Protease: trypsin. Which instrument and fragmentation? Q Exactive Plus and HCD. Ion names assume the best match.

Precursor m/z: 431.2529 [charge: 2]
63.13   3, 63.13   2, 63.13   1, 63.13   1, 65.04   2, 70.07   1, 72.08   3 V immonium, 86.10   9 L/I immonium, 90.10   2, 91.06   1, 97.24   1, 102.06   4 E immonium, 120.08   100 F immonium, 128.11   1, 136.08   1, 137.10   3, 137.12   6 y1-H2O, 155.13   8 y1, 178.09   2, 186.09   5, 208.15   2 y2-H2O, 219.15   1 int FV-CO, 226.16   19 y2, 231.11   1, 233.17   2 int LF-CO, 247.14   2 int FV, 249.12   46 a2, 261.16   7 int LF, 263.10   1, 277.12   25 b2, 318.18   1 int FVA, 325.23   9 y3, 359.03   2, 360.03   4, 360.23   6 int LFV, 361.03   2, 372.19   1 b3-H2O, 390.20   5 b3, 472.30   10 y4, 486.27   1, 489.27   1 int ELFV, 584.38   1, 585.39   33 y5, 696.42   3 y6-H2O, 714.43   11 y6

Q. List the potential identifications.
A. FELFVAK(+8)
Certainty: 99%

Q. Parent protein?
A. Lysine--tRNA ligase (Aats-lys-RC, G7H7Z0), residues 502 to 508 (shared; other genes: 1).